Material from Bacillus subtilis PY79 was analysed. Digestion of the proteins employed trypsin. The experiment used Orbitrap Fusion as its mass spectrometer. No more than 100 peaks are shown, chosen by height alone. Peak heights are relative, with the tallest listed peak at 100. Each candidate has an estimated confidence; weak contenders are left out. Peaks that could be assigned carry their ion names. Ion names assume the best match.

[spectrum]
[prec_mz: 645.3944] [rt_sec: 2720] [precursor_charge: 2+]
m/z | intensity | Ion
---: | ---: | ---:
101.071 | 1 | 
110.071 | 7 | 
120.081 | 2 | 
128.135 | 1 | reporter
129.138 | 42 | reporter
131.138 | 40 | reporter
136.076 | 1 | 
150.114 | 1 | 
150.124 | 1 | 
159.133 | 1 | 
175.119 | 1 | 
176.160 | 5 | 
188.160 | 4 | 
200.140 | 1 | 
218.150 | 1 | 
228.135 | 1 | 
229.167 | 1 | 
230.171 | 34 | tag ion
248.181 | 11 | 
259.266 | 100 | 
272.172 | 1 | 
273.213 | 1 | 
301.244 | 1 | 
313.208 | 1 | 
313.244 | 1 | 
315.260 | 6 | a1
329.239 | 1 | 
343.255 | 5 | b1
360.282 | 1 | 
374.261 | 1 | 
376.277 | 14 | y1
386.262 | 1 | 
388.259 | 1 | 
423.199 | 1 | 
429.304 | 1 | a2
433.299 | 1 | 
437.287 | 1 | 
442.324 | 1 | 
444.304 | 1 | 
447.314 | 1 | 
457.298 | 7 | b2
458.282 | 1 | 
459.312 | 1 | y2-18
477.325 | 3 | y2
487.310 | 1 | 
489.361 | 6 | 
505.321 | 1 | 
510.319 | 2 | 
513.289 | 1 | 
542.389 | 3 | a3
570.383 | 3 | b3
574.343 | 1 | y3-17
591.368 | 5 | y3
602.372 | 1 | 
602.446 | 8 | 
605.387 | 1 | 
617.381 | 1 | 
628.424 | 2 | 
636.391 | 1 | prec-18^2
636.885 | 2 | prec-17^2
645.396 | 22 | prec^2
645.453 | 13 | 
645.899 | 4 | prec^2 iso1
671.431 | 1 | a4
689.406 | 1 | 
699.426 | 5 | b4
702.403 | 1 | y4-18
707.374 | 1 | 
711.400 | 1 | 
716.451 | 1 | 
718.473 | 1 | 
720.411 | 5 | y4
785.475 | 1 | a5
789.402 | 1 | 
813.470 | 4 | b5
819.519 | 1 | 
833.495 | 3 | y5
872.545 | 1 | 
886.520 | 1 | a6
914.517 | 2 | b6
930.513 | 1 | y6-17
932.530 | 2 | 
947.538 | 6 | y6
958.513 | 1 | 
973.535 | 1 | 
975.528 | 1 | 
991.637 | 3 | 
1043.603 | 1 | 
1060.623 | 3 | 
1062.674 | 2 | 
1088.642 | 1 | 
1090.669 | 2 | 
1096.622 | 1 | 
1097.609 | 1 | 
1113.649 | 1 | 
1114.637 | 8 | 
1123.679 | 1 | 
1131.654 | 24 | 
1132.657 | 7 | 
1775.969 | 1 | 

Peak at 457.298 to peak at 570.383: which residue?
Observed 113.085, residue mass 113.084, matched to leucine or isoleucine (L/I).

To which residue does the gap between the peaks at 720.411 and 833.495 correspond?
They sit 113.084 apart, and that matches leucine or isoleucine (L/I) (residue mass 113.084).

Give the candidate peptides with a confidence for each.
* (+229.16)-LNLENTK(+229.16), 99%

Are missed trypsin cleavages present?
It has none.

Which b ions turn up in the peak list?
b1, b2, b3, b4, b5 and b6.

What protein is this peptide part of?
Immunity protein WapI (wapI, Q07836), residues 130 to 136.

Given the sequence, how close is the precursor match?
The calculated value is m/z 645.3951, and the resulting error is -1.1 ppm.